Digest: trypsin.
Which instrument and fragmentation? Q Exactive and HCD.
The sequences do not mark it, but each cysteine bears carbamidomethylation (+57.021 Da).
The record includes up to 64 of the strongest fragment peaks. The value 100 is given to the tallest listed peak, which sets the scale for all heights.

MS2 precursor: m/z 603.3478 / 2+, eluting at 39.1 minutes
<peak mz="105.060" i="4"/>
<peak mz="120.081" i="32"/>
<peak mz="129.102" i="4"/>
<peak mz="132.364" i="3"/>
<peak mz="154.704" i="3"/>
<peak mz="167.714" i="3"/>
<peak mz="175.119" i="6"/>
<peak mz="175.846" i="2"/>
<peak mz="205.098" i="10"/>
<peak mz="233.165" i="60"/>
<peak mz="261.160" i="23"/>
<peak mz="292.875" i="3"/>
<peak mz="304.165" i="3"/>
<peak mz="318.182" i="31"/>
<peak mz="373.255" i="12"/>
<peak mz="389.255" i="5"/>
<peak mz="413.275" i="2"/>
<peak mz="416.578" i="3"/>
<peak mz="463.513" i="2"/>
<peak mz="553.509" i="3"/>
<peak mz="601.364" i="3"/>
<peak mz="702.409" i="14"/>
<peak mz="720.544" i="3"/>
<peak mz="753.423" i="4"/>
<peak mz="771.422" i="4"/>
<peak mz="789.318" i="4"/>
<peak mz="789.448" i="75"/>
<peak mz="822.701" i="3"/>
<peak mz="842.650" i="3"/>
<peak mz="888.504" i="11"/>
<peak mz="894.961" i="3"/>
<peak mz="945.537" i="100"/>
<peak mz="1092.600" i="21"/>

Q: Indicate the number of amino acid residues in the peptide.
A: The peptide is 11 residues long.

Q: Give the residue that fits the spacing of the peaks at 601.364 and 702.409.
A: They sit 101.045 apart, and that matches threonine (T) (residue mass 101.048).

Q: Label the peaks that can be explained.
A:
y1 175.119
y3 373.255
y5 601.364
y6 702.409
y7 789.448
y8 888.504
y9 945.537
y10 1092.600
b2 261.160
b3 318.182
y7-H2O 771.422
a2 233.165
FG internal 205.098
FGV internal 304.165
F immonium 120.081

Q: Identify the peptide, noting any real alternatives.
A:
#1 IFGVSTLDVVR | almost certain

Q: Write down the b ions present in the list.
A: b2 and b3.

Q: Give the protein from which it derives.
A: Malate dehydrogenase, mitochondrial (ANN_07100, A0ABQ8THH7), residues 197 to 207 (other genes whose proteins hold it: 1).

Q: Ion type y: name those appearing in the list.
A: y1, y3, y5, y6, y7, y8, y9 and y10.